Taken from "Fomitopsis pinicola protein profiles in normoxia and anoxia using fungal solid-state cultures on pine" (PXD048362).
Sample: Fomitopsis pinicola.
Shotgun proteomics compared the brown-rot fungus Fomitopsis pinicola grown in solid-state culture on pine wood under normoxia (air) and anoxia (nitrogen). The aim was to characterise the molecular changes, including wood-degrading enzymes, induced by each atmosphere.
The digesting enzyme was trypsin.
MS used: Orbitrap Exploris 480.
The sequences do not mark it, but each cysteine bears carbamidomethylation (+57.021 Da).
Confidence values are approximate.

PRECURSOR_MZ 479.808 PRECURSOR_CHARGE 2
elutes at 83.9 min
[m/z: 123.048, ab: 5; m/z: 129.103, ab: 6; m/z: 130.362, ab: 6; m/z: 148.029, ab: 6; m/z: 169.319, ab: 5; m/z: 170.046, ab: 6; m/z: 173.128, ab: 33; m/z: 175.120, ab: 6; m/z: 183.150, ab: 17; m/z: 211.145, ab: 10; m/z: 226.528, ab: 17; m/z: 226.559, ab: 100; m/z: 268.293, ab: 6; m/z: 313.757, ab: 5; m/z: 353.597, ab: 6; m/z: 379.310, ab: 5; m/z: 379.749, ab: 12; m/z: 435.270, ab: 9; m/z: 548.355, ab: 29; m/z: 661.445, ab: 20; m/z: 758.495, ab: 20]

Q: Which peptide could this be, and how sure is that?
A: SLPLLFIR [very strong]

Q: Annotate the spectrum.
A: 173.128 is a2, 175.120 is y1, 379.749 is y6²⁺, 435.270 is y3, 548.355 is y4, 661.445 is y5, 758.495 is y6